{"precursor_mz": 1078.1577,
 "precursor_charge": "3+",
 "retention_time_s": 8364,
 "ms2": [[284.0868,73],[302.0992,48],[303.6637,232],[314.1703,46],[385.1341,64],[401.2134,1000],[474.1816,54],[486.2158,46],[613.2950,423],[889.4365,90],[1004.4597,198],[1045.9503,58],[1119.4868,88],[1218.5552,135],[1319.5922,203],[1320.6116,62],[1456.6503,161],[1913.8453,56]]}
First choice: ALEGDTAQEDIIM[+15.9949]ELMHTVDDYIPDPER
Assignment confidence: 65%
Alternative assignments: ALEGDTAQEDIIMELM[+15.9949]HTVDDYIPDPER 25%
Source protein: Elongation factor Tu (tuf, P72483)
Observed mass: 3231.451 Da
Marked peaks, taking the likeliest candidate: y3 401.2134, y5 613.2950, y11 1319.5922, y8 1004.4597, y12 1456.6503, y10 1218.5552, y7 889.4365, y9 1119.4868, b17 1913.8453, b5 486.2158, b3 314.1703

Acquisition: Sample: Streptococcus mutans serotype C. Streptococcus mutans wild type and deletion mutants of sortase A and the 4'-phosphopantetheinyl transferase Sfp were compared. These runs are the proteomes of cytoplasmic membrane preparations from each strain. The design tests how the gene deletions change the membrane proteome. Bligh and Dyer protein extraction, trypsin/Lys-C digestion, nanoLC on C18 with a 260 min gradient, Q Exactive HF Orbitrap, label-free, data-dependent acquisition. Digestion protease: trypsin. Instrument | Q Exactive HF.